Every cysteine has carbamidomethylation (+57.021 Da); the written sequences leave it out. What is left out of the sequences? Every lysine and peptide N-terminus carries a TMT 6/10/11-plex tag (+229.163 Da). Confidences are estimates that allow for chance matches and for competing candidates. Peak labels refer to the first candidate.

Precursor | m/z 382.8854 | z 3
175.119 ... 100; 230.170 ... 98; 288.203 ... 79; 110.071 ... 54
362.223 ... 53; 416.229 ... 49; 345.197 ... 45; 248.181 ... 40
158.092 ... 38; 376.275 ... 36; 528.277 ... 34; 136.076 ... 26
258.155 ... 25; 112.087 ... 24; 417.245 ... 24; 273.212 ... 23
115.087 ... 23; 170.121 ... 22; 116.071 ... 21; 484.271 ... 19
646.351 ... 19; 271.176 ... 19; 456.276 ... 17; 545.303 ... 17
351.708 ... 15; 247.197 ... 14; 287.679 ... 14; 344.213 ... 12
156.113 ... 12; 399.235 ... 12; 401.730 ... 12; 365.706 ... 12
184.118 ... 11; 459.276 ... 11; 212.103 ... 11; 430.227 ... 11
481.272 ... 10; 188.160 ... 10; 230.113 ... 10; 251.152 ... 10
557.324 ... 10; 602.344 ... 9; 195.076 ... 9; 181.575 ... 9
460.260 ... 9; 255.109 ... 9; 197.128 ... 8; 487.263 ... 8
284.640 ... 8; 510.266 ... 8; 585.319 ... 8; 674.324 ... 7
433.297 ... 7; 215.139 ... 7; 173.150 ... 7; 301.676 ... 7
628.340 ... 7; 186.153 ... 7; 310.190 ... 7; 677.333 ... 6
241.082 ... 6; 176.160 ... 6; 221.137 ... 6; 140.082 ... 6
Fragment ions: Imm-R-NH3 at 112.087; y1-NH3 at 158.092; y1 at 175.119; cleaved tag at 230.170; b2^2 at 251.152; y2-NH3 at 271.176; y2 at 288.203; b3^2 at 301.676; b1 at 345.197; b4^2 at 365.706; y3-H2O at 399.235; y6^2 at 401.730; y3 at 417.245; b5^2 at 430.227; b2-NH3 at 484.271; y4-NH3 at 528.277; y4 at 545.303; b3-NH3 at 585.319; b3 at 602.344; y5-H2O at 628.340; y5 at 646.351
Peptide: DRTQELR - very strong
PTMs: only the fixed ones
Explained intensity: 47%
Backbone bonds with an ion: 6 of 6
Stretches of unproven order: none

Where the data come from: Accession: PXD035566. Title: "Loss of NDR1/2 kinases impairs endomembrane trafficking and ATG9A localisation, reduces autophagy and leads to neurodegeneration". The sample under study is from Mus musculus. The protein sample was treated with trypsin for digestion. Acquired on Orbitrap Eclipse with HCD.